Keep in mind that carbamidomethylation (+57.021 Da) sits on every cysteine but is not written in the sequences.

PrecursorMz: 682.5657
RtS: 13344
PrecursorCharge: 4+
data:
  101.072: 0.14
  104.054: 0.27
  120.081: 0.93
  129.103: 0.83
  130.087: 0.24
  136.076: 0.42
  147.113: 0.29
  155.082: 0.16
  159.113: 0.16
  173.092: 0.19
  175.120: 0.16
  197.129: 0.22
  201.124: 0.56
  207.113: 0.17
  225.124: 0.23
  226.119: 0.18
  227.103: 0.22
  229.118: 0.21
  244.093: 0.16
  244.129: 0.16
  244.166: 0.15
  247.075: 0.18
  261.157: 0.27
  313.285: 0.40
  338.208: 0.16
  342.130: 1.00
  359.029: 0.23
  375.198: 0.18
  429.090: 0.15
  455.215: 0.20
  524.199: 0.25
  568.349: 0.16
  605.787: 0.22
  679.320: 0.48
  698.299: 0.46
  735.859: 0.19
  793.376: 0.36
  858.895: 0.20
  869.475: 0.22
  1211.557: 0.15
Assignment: EAPEDIQDLMDIFGDRYCALNNK, probable
Share of listed intensity explained: 75% | Species: Homo sapiens | Order not shown by the fragments: E1-L9, G14-L20
Peak identities:
342.130  int(PED)
120.081  immonium F
129.103  y1-18
201.124  int(DI-28)
679.320  y11^2
698.299  int(PEDIQD)
136.076  immonium Y
793.376  y13^2
147.113  y1
104.054  immonium M
261.157  y2
524.199  b5-18
130.087  y1-17
227.103  int(PE)
605.787  y10^2
229.118  int(DI)
858.895  y14^2
455.215  int(PEDI)
173.092  a2
735.859  y12^2
375.198  y3
247.075  int(MD)
244.093  int(QD)
244.129  y2-17
101.072  immonium Q

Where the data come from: The origin of the sample is Homo sapiens. Experimental condition: material: peripheral blood mononuclear cells; treatment: untreated control; extract: cytoplasmic proteins; method: LC-MS/MS, Q Exactive. For digestion, trypsin was used. Peptide fragmentation: HCD.